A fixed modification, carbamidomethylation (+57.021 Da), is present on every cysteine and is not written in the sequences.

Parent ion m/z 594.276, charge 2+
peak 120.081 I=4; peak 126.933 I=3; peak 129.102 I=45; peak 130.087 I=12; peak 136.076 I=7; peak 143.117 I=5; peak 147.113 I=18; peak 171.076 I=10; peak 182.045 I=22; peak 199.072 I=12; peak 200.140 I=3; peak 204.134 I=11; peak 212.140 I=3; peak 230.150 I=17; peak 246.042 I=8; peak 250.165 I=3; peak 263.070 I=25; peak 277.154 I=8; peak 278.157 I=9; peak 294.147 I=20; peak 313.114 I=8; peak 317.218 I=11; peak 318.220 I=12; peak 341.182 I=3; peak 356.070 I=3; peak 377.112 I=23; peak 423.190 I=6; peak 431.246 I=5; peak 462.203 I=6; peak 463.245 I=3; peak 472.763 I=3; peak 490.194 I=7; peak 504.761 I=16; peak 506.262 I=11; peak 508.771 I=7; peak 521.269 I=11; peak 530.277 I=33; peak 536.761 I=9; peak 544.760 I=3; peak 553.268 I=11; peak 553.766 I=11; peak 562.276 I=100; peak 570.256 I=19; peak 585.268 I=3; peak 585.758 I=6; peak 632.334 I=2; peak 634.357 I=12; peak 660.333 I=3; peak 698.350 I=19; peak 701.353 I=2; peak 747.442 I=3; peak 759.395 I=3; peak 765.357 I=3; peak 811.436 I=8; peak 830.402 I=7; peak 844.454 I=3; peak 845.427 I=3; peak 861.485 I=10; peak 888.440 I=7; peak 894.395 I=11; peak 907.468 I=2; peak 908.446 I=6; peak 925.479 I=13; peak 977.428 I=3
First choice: DM(+15.99)NLKFEM(+15.99)K
Probability: 0.99
Chemical formula: C50H82N12O17S2
Calculated monoisotopic mass: 1186.5362 Da
Explained intensity: 68%
Bonds covered: 8 of 8
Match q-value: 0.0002
Observed mass: 1186.537 Da
Residues the ladder does not order: none
Peak labels: prec-CH4SO++ at 562.28; y1-H2O at 129.10; b2 at 263.07; b3 at 377.11; y2 at 294.15; y4 at 570.26; y5 at 698.35; y1 at 147.11; y2-CH4SO at 230.15; y8-CH4SO++ at 504.76; y7 at 925.48; b2-CH4SO at 199.07; y1-NH3 at 130.09; y5-CH4SO at 634.36; b7 at 894.40; y4-CH4SO at 506.26; y7-CH4SO at 861.49; y8++ at 536.76; y6 at 811.44; b3-CH4SO at 313.11; b4 at 490.19; b7-CH4SO at 830.40; y7-NH3 at 908.45; prec-NH3++ at 585.76; y3 at 423.19; a4 at 462.20; y7-CH4SO++ at 431.25; imm F at 120.08; y7++ at 463.25; b6 at 765.36; y6-CH4SO at 747.44; prec-H2O++ at 585.27; y7-H2O at 907.47

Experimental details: Proteolytic enzyme: trypsin. Note that fragmentation was by HCD.